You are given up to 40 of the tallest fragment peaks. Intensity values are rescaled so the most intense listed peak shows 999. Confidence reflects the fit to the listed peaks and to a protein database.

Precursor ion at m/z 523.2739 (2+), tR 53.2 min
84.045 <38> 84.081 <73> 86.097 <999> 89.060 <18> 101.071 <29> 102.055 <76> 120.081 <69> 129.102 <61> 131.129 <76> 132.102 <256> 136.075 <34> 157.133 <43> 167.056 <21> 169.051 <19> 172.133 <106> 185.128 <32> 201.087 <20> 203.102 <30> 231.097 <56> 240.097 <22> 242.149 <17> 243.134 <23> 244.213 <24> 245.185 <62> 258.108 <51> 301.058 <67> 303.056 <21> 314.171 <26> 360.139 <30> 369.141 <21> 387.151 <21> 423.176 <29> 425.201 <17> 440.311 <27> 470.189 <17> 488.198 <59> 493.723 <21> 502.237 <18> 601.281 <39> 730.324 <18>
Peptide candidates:
#1 TEEQIEALL, strong
#2 TEEQLEIAL, very weak
The fragments do not clearly separate these candidates.
Elemental formula: C45H76N10O18
Theoretical neutral mass: 1044.5339 Da
Intensity explained: 74%
From protein: DNA-directed RNA polymerase III subunit RPC9 (CRCP, O75575)
Species: Homo sapiens
Observed mass: 1044.533 Da
Ions assigned (first sequence): 84.045 is Imm-E-H2O, 86.097 is Imm-L/I, 101.071 is Imm-Q, 102.055 is Imm-E, 132.102 is y1+, 157.133 is AL-CO internal, 185.128 is AL internal, 201.087 is EA internal, 203.102 is a2+, 231.097 is b2+, 240.097 is EQ-H2O internal, 242.149 is QI internal, 243.134 is IE internal, 245.185 is y2+, 258.108 is EQ internal, 314.171 is IEA internal, 360.139 is b3+, 369.141 is EEQ-H2O internal, 387.151 is EEQ internal, 470.189 is b4-H2O+, 488.198 is b4+, 601.281 is b5+, 730.324 is b6+

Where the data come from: Sample origin: Homo sapiens. Peptides analyzed as is, no protease digest. Note that the instrument was Q Exactive HF.